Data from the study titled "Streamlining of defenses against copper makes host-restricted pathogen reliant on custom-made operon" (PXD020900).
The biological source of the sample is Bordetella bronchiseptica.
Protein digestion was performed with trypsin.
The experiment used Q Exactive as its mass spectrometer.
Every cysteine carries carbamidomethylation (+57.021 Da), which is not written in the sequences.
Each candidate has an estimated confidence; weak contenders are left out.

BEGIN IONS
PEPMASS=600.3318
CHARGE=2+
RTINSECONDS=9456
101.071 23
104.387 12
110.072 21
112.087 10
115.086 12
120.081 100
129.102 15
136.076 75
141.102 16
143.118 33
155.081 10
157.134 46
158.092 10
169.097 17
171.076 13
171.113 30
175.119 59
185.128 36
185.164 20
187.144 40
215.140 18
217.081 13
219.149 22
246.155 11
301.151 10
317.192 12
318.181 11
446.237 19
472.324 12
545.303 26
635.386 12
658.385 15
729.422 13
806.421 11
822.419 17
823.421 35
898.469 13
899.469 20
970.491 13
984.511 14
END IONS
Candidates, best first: {"VALEELELGAR": 0.90}
Chemical formula: C52H90N14O18 | Monoisotopic mass: 1198.6558 Da | Intensity explained: 23% | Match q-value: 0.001 | Protein: Als operon regulatory protein AlsR (L490_0880, A0ABR4RG54) | Taxon: Bordetella bronchiseptica | Neutral mass: 1198.649 Da | Stretches of unproven order: V1-A2, L3-E5, E7-G9
Annotated peaks:
mz,ion
175.119,y1 +R
246.155,y2 +A
545.303,y5 +ELG
658.385,y6 +L
171.113,b2 +VA
158.092,y1-NH3
898.469,y8-H2O
143.118,a2
112.087,Imm-R-NH3